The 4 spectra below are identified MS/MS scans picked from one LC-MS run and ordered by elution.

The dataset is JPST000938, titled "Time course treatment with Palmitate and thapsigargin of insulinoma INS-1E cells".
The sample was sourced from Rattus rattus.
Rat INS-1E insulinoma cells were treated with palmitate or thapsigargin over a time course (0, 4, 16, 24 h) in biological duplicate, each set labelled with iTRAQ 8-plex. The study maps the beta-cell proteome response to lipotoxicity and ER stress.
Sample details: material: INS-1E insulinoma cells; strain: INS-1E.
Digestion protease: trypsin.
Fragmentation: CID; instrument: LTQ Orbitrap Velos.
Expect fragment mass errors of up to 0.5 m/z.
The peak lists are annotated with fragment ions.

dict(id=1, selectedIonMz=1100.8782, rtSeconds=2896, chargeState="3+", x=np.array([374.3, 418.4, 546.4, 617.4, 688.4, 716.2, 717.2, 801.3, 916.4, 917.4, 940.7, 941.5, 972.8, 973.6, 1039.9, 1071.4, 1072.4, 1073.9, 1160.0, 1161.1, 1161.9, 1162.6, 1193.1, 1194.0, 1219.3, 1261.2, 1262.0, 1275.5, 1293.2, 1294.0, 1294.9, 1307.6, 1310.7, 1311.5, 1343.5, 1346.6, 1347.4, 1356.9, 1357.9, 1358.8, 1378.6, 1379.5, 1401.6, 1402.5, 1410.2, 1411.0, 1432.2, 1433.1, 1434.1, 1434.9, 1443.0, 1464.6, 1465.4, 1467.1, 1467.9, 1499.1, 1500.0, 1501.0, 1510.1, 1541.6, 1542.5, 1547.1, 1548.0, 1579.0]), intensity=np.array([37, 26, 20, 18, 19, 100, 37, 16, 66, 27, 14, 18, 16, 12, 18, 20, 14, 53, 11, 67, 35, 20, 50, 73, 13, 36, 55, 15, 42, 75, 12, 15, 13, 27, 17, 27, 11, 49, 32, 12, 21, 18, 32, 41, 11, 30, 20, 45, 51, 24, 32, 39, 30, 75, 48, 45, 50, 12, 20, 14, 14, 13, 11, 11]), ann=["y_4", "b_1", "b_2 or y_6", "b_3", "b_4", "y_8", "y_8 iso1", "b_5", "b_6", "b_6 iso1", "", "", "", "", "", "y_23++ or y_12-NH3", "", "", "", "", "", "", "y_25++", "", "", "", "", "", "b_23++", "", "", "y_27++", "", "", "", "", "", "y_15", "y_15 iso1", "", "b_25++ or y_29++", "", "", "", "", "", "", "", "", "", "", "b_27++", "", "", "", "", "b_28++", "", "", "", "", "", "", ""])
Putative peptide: (itraq8)-LQAALDNEAGGRPAM(ox)EPGNGSLDLGGDAAGR
Confidence in the match: 90%
Theoretical neutral mass: 3299.6107 Da; Precursor error: +0.6 ppm; Share of listed intensity explained: 35%

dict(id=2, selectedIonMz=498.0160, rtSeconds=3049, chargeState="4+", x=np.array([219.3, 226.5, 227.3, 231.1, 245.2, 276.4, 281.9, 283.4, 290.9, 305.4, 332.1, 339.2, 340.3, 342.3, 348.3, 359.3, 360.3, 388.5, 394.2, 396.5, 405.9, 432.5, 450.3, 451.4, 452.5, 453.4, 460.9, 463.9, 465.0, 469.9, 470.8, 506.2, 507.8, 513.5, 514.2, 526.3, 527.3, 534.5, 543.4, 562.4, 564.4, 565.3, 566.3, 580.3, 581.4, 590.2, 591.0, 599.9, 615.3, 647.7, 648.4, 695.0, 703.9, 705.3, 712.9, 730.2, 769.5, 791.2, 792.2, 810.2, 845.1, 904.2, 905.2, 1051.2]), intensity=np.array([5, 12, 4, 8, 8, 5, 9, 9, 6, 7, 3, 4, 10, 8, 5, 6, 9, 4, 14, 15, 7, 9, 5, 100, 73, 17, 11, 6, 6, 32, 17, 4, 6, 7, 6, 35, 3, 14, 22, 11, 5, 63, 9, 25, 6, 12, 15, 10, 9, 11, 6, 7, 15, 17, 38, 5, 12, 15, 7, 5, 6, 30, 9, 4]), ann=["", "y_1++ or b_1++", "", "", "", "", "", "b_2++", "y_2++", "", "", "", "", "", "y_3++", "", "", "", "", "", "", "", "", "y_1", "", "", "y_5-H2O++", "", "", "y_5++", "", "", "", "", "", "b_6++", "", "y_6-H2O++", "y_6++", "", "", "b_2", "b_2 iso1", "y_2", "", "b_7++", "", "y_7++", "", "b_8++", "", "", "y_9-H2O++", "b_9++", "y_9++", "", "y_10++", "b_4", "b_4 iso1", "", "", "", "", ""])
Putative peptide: (itraq8)-M(ox)LPELFQDDEK(itraq8)
Confidence in the match: 99%
Theoretical neutral mass: 1988.0386 Da; Precursor error: -1.9 ppm; Share of listed intensity explained: 54%

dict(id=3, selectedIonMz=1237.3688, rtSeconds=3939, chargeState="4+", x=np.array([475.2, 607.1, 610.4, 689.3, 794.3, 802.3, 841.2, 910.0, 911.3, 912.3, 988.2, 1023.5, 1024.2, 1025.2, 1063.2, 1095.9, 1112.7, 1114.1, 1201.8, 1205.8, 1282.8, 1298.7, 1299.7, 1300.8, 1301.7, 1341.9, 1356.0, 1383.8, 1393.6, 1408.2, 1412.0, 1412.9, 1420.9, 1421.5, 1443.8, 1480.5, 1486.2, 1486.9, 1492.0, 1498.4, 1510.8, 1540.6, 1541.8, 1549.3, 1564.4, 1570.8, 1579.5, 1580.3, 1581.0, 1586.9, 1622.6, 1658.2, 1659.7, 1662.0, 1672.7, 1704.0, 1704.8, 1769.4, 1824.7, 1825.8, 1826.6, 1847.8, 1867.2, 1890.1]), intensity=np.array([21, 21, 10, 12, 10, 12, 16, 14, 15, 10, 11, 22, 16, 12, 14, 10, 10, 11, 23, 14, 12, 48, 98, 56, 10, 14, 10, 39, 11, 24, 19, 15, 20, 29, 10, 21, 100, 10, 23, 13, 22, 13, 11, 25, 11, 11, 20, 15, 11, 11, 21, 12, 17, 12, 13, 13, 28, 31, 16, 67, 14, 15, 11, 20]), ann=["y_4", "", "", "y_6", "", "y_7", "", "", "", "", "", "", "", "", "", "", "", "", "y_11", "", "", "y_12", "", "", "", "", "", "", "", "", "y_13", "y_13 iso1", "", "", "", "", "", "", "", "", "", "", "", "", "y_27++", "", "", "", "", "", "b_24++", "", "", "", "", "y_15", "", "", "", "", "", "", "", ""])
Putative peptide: (itraq8)-LC(cam)YVALDFEQEM(ox)ATAASSSSLEK(itraq8)SYELPDGQVITIGNER
Confidence in the match: 90%
Theoretical neutral mass: 4945.4463 Da; Precursor error: -0.0 ppm; Share of listed intensity explained: 15%

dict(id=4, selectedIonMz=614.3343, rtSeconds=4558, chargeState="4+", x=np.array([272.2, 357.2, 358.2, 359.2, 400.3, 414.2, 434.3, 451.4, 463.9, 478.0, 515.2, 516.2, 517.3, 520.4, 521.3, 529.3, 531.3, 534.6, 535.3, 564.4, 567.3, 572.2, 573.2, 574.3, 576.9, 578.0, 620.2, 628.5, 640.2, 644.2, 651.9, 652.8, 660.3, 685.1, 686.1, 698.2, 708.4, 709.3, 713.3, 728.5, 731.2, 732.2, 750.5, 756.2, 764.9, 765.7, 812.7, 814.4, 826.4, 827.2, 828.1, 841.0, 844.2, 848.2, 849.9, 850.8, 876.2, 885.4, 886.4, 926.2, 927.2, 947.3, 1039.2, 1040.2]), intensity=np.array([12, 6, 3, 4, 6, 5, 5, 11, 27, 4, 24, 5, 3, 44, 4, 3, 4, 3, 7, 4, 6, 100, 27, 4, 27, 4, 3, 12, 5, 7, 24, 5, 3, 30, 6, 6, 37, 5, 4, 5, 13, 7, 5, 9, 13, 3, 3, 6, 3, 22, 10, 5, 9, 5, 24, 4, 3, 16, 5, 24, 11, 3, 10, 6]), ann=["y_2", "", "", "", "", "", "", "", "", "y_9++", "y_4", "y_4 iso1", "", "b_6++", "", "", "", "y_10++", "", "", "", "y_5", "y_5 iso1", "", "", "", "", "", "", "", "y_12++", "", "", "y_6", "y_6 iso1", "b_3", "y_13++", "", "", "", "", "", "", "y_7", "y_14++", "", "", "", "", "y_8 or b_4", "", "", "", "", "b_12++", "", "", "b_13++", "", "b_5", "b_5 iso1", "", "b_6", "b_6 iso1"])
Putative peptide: (itraq8)-ETYEVLLSFIQAALGDQPR
Confidence in the match: 99%
Theoretical neutral mass: 2453.3109 Da; Precursor error: -1.1 ppm; Share of listed intensity explained: 63%